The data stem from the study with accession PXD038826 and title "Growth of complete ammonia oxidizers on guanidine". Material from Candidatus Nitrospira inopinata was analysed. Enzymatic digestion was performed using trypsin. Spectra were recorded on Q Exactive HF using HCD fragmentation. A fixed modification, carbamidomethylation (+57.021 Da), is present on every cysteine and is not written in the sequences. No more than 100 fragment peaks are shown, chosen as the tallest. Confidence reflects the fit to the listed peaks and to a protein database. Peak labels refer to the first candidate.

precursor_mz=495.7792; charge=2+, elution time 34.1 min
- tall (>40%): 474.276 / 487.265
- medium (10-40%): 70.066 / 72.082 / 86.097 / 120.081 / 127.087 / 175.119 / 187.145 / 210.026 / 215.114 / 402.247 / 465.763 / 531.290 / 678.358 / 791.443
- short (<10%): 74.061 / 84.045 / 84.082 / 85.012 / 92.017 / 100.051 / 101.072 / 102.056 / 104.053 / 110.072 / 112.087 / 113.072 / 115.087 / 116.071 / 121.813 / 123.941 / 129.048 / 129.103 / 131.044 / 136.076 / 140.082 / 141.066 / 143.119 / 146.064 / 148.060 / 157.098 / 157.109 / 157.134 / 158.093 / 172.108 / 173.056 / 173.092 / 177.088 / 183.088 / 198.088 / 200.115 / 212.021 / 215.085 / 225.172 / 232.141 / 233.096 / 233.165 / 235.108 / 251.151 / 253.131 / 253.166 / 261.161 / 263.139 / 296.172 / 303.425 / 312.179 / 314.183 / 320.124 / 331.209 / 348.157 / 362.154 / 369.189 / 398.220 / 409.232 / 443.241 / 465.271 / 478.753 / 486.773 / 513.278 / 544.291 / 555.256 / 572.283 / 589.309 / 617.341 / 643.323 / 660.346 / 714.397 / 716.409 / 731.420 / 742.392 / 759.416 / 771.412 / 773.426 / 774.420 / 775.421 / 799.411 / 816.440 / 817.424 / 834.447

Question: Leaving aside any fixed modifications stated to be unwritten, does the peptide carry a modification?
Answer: Yes, the peptide carries carbamylation on the N-terminus.

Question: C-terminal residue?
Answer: Arginine, symbol R.

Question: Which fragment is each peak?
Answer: 72.082 -> imm(V); 84.045 -> imm(E-H2O); 86.097 -> imm(L/I); 102.056 -> imm(E); 112.087 -> imm(R-NH3); 120.081 -> imm(F); 129.103 -> int(VG-CO); 157.098 -> int(VG); 157.109 -> y1-H2O; 158.093 -> y1-NH3; 175.119 -> y1; 200.115 -> b1; 215.114 -> y2-NH3; 232.141 -> y2; 233.165 -> int(LF-CO); 261.161 -> int(LF); 296.172 -> b2-NH3; 314.183 -> y3-NH3; 331.209 -> y3; 348.157 -> int(FEA); 402.247 -> y4; 443.241 -> b3-NH3; 486.773 -> parent-H2O++; 487.265 -> parent-NH3++; 513.278 -> y5-H2O; 531.290 -> y5; 572.283 -> b4-NH3; 589.309 -> b4; 643.323 -> b5-NH3; 660.346 -> b5; 678.358 -> y6; 731.420 -> a6; 742.392 -> b6-NH3; 759.416 -> b6; 773.426 -> y7-H2O; 774.420 -> y7-NH3; 791.443 -> y7; 799.411 -> b7-NH3; 816.440 -> b7

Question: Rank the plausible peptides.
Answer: [+43.0058]-RLFEAVGR (strong)

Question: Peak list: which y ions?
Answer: y1, y2, y3, y4, y5, y6 and y7.

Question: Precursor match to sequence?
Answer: The m/z calculates to 495.7776, so the error is +3.2 ppm.

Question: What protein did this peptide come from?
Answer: Pyrroline-5-carboxylate reductase (proC, A0A0S4KNC4), residues 153 to 160.